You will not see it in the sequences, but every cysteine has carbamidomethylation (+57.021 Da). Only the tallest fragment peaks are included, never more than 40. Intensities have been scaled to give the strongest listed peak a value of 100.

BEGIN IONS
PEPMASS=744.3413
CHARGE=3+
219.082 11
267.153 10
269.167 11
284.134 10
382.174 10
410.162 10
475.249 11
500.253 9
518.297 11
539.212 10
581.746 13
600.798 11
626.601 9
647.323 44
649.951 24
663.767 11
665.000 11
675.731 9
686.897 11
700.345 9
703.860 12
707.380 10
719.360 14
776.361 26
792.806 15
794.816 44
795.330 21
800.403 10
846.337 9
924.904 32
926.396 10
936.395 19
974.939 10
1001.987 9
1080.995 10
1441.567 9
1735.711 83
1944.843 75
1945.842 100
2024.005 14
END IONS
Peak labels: y4+ (500.25), y5+ +F (647.32), y6+ +E (776.36), y7+ +C (936.40), y10++ +MMQ (663.77), y11+ +D (1441.57), y12++ +F (794.82), y13+ +F (1735.71), y14++ +I (924.90), y15+ +P (1945.84), b15-NH3++ (926.40)
Hits: {"ATLPIFFDMMQCEFHSTR": 0.99}
Molecular formula: C99H147N25O28S3; Precursor mass error: +0.5 ppm; Bond coverage: 10 of 17; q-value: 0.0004; Taxon: Mus musculus

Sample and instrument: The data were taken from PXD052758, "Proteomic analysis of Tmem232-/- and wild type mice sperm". Sampled organism(s): Mus musculus. The study asks how loss of the transmembrane protein TMEM232 causes immotile, malformed sperm and male infertility in mice. Sperm from caudal epididymides of three Tmem232 knockout and three wild-type adult mice were compared by TMT-labelled quantitative proteomics. Conditions of this sample: material: sperm from caudal epididymis; time: 8 weeks old; multiplexed genotypes: Tmem232 knockout and wild type. Protease for the digest: trypsin. Spectra from timsTOF Pro. Fragment m/z values are singly charged equivalents where a charge could be assigned, and as recorded otherwise.